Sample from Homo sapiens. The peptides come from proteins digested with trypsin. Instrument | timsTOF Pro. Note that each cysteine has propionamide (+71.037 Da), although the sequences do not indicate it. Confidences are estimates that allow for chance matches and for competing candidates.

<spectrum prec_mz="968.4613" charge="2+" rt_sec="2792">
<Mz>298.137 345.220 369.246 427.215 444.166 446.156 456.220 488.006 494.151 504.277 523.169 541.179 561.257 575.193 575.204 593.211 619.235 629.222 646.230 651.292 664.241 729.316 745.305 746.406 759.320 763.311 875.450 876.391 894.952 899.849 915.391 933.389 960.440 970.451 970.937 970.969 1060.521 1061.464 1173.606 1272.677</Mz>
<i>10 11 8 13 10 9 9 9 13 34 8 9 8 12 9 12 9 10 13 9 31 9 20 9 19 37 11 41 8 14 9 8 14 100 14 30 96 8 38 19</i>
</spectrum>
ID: SN[Deamidated]SSSEAVLGQEELSAQAK 85%
PTMs: deamidation on N2 | Chemical formula: C78H130N22O35 | Calculated mass: 1934.9069 Da | Error: +0.6 ppm | Bond coverage: 7 of 18 | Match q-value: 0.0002 | Organism: Homo sapiens
Labelled peaks: 504.277 (y(5)), 746.406 (y(7)), 875.450 (y(8)), 1060.521 (y(10)), 1173.606 (y(11)), 1272.677 (y(12)), 593.211 (b(6)), 664.241 (b(7)), 763.311 (b(8)), 876.391 (b(9)), 1061.464 (b(11)), 446.156 (b(5)-18), 575.193 (b(6)-18), 646.230 (b(7)-18), 745.305 (b(8)-18), 915.391 (b(10)-18)